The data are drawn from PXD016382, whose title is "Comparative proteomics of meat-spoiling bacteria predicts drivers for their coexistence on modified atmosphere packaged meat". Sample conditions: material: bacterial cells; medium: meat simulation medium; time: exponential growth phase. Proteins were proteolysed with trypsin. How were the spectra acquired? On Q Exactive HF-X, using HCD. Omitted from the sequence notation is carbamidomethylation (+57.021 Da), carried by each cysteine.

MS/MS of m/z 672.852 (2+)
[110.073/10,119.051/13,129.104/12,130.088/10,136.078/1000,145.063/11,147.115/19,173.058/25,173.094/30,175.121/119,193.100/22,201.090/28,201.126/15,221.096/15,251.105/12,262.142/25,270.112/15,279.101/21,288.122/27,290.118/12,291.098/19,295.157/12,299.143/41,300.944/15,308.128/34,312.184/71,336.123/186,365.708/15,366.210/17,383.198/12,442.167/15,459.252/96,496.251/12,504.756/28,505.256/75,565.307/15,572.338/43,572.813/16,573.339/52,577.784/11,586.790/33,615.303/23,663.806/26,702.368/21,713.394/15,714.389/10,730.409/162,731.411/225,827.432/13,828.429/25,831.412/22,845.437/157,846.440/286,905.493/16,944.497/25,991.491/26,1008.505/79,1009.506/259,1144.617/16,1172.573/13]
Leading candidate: AESLLEHGFVDK, probability 90%
Chemical formula: C60H93N15O20 | Calculated mass: 1343.6721 Da | Backbone bonds with an ion: 8 of 11 | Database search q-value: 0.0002 | Protein match: Acetyl-coenzyme A carboxylase carboxyl transferase subunit beta (accD, A0AAW9K127) | Measured neutral mass: 1343.689 Da | Residues whose order the peaks leave open: A1-E2, G8-V10
Fragment annotation:
- 110.073: imm H
- 129.104: y1-H2O
- 130.088: y1-NH3
- 147.115: y1
- 173.094: a2
- 201.090: b2
- 262.142: y2
- 270.112: b3-H2O
- 288.122: b3
- 383.198: b4-H2O
- 565.307: y5
- 572.813: y10++
- 702.368: y6
- 831.412: y7
- 944.497: y8
- 1144.617: y10
Probable second peptide in the scan: DGYYDGTIFHR/2 at m/z 672.31, with b2 173.058, y1 175.121, y2 312.184, b3 336.123, y3 459.252, y4 572.338, y6 730.409, y7 845.437, y8 1008.505